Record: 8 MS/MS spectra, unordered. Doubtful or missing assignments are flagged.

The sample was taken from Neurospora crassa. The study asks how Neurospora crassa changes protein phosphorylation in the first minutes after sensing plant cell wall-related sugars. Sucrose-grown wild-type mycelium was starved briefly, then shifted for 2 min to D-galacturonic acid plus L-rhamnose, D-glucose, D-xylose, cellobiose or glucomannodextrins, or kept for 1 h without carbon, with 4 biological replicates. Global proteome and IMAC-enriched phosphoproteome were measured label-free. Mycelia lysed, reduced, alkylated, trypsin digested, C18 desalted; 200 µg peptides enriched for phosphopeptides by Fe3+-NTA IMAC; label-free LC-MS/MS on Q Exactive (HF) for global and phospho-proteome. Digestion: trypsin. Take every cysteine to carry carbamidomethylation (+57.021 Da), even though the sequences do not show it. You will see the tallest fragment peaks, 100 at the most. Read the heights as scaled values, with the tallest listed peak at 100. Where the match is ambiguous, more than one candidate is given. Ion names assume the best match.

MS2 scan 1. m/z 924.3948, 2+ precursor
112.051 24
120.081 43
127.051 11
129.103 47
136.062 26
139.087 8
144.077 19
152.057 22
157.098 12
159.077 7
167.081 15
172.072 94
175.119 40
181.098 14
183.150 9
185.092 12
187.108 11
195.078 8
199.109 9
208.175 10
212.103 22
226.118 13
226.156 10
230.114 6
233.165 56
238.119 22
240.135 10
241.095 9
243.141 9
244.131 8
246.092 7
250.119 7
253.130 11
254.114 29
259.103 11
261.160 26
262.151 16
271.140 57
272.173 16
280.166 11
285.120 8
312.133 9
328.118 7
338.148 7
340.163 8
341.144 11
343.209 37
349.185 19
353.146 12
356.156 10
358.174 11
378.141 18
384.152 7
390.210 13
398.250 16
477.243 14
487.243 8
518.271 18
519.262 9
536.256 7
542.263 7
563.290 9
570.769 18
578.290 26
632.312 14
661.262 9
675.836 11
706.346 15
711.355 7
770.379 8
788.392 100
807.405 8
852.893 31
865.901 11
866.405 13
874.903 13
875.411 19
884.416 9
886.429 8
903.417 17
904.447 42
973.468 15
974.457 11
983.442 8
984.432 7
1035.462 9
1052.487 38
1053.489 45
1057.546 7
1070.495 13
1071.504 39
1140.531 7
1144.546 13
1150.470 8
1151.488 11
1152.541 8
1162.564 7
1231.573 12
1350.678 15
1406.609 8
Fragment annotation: 175.119 is y1, 262.151 is y2, 349.185 is y3, 477.243 is y4, 578.290 is y5, 706.346 is y6, 807.405 is y7, 904.447 is y8, 261.160 is b2, 886.429 is y8-H2O, 973.468 is y9-H3PO4, 487.243 is y9-H3PO4 2+, 1144.546 is y11-H3PO4, 1231.573 is y12-H3PO4, 233.165 is a2, 875.411 is precursor-H3PO4 2+, 241.095 is int. SGN-H2O, 259.103 is int. SGN, 340.163 is int. QTQ-H2O, 358.174 is int. QTQ, 120.081 is immonium F
Proposed peptides: {"FLEESGNS[+79.9663]PTQTQSSR": 0.95}
Precursor mass error: +0.9 ppm | Order taken from the database: F1-L2, E3-S8

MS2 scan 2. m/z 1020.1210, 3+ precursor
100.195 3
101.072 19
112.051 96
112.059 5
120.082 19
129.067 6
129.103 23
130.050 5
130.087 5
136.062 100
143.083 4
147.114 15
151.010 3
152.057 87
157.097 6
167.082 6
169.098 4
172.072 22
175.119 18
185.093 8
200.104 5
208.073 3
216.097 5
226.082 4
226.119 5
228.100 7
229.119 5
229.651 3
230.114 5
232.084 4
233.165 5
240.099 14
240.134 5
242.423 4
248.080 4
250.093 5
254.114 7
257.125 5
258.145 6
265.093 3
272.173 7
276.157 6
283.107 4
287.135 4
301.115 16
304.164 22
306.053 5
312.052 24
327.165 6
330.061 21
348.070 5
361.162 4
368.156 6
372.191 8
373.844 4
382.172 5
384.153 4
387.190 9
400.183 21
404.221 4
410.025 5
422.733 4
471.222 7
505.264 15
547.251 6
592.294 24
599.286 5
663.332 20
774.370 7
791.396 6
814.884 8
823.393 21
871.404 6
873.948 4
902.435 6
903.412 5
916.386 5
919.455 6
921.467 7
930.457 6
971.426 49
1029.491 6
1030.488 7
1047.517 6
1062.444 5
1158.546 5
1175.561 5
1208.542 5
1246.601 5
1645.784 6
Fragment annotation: 147.114 is y1, 276.157 is y2, 404.221 is y3, 505.264 is y4, 592.294 is y5, 663.332 is y6, 791.396 is y7, 919.455 is y8, 1047.517 is y9, 1175.561 is y10, 1246.601 is y11, 1645.784 is y15, 823.393 is y15 2+, 129.103 is y1-H2O, 130.087 is y1-NH3, 258.145 is y2-H2O, 387.190 is y3-NH3, 774.370 is y7-NH3, 902.435 is y8-NH3, 1029.491 is y9-H2O, 1030.488 is y9-NH3, 1158.546 is y10-NH3, 814.884 is y15-NH3 2+, 228.100 is b3-H2O, 327.165 is b4-H2O, 599.286 is b7-H3PO4, 287.135 is int. SQA, 400.183 is int. PSSQ, 471.222 is int. PSSQA, 101.072 is immonium Q
Proposed peptides: {"ASSVAS[+79.9663]NCSVEQIPSSQAQQQQASTQEK": 0.35, "ASS[+79.9663]VASNCSVEQIPSSQAQQQQASTQEK": 0.25, "AS[+79.9663]SVASNCSVEQIPSSQAQQQQASTQEK": 0.15, "ASSVASNCS[+79.9663]VEQIPSSQAQQQQASTQEK": 0.10}
Localization is not certain.

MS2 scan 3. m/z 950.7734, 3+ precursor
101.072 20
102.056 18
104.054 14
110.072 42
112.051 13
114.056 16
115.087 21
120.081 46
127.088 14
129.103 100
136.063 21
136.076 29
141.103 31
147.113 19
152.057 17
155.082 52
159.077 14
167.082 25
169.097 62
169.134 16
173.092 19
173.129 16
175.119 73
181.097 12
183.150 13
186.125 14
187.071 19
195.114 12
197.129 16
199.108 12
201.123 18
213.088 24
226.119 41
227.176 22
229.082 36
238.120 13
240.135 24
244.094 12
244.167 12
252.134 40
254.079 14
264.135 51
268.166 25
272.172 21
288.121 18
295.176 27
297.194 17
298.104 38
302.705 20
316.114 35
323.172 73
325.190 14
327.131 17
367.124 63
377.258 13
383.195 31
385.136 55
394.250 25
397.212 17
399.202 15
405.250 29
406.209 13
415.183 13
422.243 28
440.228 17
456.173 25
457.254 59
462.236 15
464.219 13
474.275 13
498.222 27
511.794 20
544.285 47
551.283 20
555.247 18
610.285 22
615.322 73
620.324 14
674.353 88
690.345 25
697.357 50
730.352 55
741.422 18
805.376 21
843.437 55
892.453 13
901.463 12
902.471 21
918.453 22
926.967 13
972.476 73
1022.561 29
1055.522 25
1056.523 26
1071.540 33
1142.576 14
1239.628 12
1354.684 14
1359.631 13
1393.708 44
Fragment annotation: 175.119 is y1, 457.254 is y4, 544.285 is y5, 615.322 is y6, 730.352 is y7, 843.437 is y8, 972.476 is y9, 1071.540 is y10, 1142.576 is y11, 1239.628 is y12, 620.324 is y12 2+, 1393.708 is y14, 697.357 is y14 2+, 440.228 is y4-NH3, 264.135 is y5-NH3 2+, 464.219 is b5-H3PO4, 674.353 is b7-H3PO4, 1056.523 is b11-H3PO4, 1359.631 is b14-H3PO4, 173.092 is a2, 226.119 is int. GPA, 252.134 is int. PGP, 268.166 is int. LPG, 323.172 is int. PGPA, 325.190 is int. GPAV, 383.195 is int. PGID, 397.212 is int. PAVE, 405.250 is int. PPPL, 422.243 is int. PGPAV, 498.222 is int. PGIDD, 551.283 is int. PGPAVE, 102.056 is immonium E, 104.054 is immonium M
Proposed peptides: {"AES[+79.9663]PPPLPGIDDGMPGPAVELDASPANR": 0.99}
Precursor mass error: +1.4 ppm | Order taken from the database: A1-M14, P15-G16, P25-N27

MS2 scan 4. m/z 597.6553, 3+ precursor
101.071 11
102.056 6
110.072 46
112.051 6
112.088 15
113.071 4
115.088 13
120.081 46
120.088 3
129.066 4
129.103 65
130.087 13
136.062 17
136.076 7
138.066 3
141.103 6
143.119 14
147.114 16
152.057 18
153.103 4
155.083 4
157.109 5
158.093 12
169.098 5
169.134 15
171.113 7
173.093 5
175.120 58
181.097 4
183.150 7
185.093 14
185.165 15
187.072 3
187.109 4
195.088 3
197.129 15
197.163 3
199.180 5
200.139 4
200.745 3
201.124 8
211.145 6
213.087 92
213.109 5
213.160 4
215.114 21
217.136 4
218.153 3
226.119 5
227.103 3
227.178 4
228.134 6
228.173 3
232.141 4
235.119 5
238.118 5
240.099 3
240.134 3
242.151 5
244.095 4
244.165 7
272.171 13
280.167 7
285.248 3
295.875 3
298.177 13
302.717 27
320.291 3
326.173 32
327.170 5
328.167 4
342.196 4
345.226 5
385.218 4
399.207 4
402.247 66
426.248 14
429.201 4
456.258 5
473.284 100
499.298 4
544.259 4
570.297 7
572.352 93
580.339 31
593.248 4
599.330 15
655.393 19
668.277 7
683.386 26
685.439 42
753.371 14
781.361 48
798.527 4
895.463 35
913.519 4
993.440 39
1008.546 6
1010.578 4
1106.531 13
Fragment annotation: 175.120 is y1, 232.141 is y2, 345.226 is y3, 402.247 is y4, 473.284 is y5, 572.352 is y6, 685.439 is y7, 798.527 is y8, 668.277 is b6, 781.361 is b7, 993.440 is b9, 1106.531 is b10, 157.109 is y1-H2O, 158.093 is y1-NH3, 215.114 is y2-NH3, 385.218 is y4-NH3, 456.258 is y5-NH3, 426.248 is b4-H3PO4, 593.248 is b5-H2O, 570.297 is b6-H3PO4, 683.386 is b7-H3PO4, 342.196 is b7-H3PO4 2+, 895.463 is b9-H3PO4, 1008.546 is b10-H3PO4, 753.371 is a7, 101.071 is int. AG-CO, 129.066 is int. AG, 143.119 is int. GL-CO, 171.113 is int. GL, 183.150 is int. LP-CO, 185.093 is int. PD-CO, 185.165 is int. LV-CO, 199.180 is int. IL-CO, 201.124 is int. LS, 211.145 is int. LP, 213.087 is int. PD, 213.160 is int. LV, 227.178 is int. IL, 228.134 is int. VAG, 242.151 is int. AGI, 326.173 is int. LPD, 112.088 is immonium R-NH3
Proposed peptides: {"SRS[+79.9663]LSGLPDILVAGIGR": 0.60, "S[+79.9663]RSLSGLPDILVAGIGR": 0.30, "SRSLS[+79.9663]GLPDILVAGIGR": 0.05}
Localization is not certain.

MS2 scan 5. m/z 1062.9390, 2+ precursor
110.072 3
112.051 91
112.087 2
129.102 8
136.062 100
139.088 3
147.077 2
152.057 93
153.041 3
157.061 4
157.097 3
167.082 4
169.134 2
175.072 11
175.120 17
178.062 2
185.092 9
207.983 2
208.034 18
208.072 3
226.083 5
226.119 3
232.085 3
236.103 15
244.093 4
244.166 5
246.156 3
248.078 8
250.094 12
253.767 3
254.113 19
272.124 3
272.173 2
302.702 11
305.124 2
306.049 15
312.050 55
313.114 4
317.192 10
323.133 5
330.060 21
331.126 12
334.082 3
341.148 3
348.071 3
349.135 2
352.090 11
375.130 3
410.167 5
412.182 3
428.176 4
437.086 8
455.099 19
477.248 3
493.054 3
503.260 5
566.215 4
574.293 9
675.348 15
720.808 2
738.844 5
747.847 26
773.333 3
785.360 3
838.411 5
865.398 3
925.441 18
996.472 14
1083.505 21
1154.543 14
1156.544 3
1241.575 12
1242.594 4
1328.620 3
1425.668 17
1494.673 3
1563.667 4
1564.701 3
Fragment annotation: 175.120 is y1, 246.156 is y2, 317.192 is y3, 503.260 is y5, 574.293 is y6, 675.348 is y7, 838.411 is y8, 925.441 is y9, 996.472 is y10, 1083.505 is y11, 1154.543 is y12, 1241.575 is y13, 1328.620 is y14, 1425.668 is y15, 175.072 is b2, 349.135 is b4, 1494.673 is y16-H3PO4, 747.847 is y16-H3PO4 2+, 157.061 is b2-H2O, 244.093 is b3-H2O, 331.126 is b4-H2O, 428.176 is b5-H2O, 147.077 is a2, 254.113 is int. SSP-H2O, 272.124 is int. SSP, 334.082 is int. PSS[+79.9663]-H2O, 352.090 is int. PSS[+79.9663], 112.087 is immonium R-NH3
Proposed peptides: {"SSSSPSS[+79.9663]PSSASASYTAGEAAR": 0.95}
Precursor mass error: -0.5 ppm | Order taken from the database: P5-S7, G18-E19

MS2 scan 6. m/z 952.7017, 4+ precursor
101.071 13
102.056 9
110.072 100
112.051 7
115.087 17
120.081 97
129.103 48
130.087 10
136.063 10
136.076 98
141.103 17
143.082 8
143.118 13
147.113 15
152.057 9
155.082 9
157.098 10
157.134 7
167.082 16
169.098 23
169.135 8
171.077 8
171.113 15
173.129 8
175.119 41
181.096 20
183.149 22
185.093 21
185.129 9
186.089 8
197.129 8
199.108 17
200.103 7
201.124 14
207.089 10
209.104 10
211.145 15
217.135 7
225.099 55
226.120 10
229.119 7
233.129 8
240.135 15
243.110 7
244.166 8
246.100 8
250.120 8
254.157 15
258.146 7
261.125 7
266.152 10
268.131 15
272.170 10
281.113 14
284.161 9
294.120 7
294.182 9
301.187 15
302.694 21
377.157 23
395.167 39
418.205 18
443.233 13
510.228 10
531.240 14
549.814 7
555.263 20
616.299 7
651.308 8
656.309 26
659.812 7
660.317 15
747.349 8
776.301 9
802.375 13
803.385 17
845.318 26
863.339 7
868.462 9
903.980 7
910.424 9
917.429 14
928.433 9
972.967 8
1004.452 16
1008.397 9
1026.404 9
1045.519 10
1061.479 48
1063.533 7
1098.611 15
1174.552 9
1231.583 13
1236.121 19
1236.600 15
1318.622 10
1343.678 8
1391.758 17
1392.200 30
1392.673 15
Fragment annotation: 175.119 is y1, 418.205 is y3, 555.263 is y4, 656.309 is y5, 803.385 is y6, 917.429 is y7, 1004.452 is y8, 1061.479 is y9, 531.240 is y9 2+, 1174.552 is y10, 1231.583 is y11, 616.299 is y11 2+, 1318.622 is y12, 659.812 is y12 2+, 802.375 is y15 2+, 1236.121 is y23 2+, 225.099 is b2, 776.301 is b7, 863.339 is b8, 1026.404 is b9, 972.967 is b18 2+, 651.308 is y12-NH3 2+, 207.089 is b2-H2O, 294.120 is b3-H2O, 395.167 is b4-H3PO4, 845.318 is b8-H2O, 928.433 is b9-H3PO4, 1008.397 is b9-H2O, 1236.600 is b23-H2O 2+, 143.118 is int. GL-CO, 155.082 is int. PG, 157.098 is int. PS-CO, 167.082 is int. PS-H2O, 171.113 is int. GL, 181.096 is int. PT-H2O, 183.149 is int. LP-CO, 185.093 is int. PS, 199.108 is int. PT, 211.145 is int. LP, 233.129 is int. YP-CO, 240.135 is int. SGL-H2O, 258.146 is int. SGL, 261.125 is int. YP, 266.152 is int. PSV-H2O, 284.161 is int. PSV, 102.056 is immonium E, 110.072 is immonium H, 120.081 is immonium F, 136.076 is immonium Y
Proposed peptides: {"HSST[+79.9663]PSVSYPTLPSRPGLPYPSTSGLGSNFTHNER": 0.55, "HSS[+79.9663]TPSVSYPTLPSRPGLPYPSTSGLGSNFTHNER": 0.35}
Localization is not certain.

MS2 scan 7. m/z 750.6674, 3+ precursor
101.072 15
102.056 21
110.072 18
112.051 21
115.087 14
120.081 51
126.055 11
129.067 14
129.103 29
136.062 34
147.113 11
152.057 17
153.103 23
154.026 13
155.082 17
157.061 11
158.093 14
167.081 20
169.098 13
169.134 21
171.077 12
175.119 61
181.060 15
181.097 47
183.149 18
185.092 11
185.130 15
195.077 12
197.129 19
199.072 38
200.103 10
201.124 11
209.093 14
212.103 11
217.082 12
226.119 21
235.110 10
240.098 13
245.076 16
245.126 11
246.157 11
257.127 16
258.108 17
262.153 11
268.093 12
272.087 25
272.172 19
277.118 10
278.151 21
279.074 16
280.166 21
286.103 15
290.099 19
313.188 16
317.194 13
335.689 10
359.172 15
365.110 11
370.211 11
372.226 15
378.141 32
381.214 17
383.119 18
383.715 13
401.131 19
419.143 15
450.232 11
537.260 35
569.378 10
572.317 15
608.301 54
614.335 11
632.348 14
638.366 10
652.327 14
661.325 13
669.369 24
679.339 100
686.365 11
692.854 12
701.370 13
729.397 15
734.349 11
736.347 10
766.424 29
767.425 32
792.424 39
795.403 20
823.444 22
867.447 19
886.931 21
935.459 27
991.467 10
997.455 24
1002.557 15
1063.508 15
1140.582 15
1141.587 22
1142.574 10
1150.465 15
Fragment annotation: 175.119 is y1, 262.153 is y2, 450.232 is y4, 537.260 is y5, 608.301 is y6, 679.339 is y7, 792.424 is y8, 1002.557 is y10, 217.082 is b2, 419.143 is b4, 158.093 is y1-NH3, 245.126 is y2-NH3, 661.325 is y7-H2O, 729.397 is y14-H3PO4 2+, 867.447 is y16-H3PO4 2+, 199.072 is b2-H2O, 286.103 is b3-H2O, 401.131 is b4-H2O, 1150.465 is b10-H3PO4, 102.056 is a1, 272.087 is int. SSD-H2O, 290.099 is int. SSD, 378.141 is int. S[+79.9663]PL, 120.081 is immonium F
Proposed peptides: {"[+42.0106]-SSSDFETERS[+79.9663]PLLAASTSSR": 0.95}
Precursor mass error: -2.0 ppm | Order taken from the database: S1-S2, S3-D4, F5-S10, P11-L12, T17-S18

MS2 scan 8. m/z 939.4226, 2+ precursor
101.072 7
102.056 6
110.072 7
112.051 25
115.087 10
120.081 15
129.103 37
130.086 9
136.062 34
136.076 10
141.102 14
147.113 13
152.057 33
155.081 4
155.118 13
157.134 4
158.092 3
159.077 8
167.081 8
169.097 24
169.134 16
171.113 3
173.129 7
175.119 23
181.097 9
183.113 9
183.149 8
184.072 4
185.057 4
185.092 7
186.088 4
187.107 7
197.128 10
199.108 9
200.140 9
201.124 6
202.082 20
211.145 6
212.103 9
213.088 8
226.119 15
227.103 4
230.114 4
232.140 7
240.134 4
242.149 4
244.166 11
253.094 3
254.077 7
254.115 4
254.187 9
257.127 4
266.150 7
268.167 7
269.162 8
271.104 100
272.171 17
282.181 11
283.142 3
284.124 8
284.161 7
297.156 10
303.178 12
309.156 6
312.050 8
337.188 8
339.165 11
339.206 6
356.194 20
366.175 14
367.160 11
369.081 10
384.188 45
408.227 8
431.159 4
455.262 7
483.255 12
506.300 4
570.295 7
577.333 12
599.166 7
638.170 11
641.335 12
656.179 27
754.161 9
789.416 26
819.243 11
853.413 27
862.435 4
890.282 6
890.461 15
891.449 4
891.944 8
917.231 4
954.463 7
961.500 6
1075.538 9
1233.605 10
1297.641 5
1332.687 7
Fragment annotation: 147.113 is y1, 570.295 is y4, 641.335 is y5, 853.413 is y7, 954.463 is y8, 202.082 is b2, 369.081 is b3, 129.103 is y1-H2O, 130.086 is y1-NH3, 506.300 is y4-CH4SO, 577.333 is y5-CH4SO, 789.416 is y7-CH4SO, 890.461 is y8-CH4SO, 961.500 is y9-CH4SO, 1075.538 is y10-CH4SO, 1233.605 is y12-CH4SO, 1332.687 is y13-CH4SO, 184.072 is b2-H2O, 185.057 is b2-NH3, 271.104 is b3-H3PO4, 384.188 is b4-H3PO4, 483.255 is b5-H3PO4, 257.127 is int. ANA, 284.124 is int. PDA, 431.159 is int. PDAM[+15.9949], 136.076 is immonium Y
Proposed peptides: {"SNS[+79.9663]IVSANATPDAM[+15.9949]YLK": 0.80, "SNSIVS[+79.9663]ANATPDAM[+15.9949]YLK": 0.10, "S[+79.9663]NSIVSANATPDAM[+15.9949]YLK": 0.05}
Localization is not certain.